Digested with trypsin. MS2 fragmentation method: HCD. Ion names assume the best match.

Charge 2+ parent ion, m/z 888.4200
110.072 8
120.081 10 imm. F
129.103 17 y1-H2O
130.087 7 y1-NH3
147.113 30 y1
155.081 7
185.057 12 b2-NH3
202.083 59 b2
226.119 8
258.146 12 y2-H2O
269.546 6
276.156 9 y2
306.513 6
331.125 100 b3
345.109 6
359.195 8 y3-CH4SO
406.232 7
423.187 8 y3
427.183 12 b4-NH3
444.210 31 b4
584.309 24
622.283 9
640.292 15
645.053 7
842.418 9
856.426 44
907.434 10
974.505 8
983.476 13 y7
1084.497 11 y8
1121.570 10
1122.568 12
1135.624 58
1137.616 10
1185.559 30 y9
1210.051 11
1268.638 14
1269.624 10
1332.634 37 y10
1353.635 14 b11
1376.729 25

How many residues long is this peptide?
Peptide length = 14 residues.

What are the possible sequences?
SNELFTTFRQEM(+15.99)EK
Match probability: 99%